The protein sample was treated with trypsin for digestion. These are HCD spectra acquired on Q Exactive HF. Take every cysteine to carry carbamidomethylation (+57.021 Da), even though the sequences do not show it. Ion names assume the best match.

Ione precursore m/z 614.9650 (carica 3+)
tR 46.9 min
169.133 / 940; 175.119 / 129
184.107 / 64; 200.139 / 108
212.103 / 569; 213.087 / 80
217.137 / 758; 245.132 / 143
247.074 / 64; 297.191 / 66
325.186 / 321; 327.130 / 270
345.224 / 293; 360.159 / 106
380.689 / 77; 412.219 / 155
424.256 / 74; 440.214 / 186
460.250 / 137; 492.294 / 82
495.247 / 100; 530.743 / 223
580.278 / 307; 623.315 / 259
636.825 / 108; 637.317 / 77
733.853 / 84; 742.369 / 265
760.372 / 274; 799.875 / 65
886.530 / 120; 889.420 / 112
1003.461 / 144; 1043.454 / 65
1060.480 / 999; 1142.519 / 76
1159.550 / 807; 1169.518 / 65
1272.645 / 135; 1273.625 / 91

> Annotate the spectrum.
mz,ion
175.119,y1
345.224,y3
460.250,y4
623.315,y5
760.372,y6
380.689,y6(2+)
889.420,y7
1003.461,y8
1060.480,y9
530.743,y9(2+)
1159.550,y10
580.278,y10(2+)
1272.645,y11
636.825,y11(2+)
742.369,y13(2+)
495.247,y13(3+)
799.875,y14(2+)
245.132,b2
360.159,b3
1043.454,y9-17
1142.519,y10-17
733.853,y13-17(2+)
217.137,a2
184.107,internal-PN-28
212.103,internal-PN
213.087,internal-DP
247.074,internal-MD
325.186,internal-PNI
327.130,internal-DPN
424.256,internal-PNIV
440.214,internal-DPNI

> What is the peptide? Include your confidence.
IMDPNIVGNEHYDVAR
Estimated confidence: high, 99%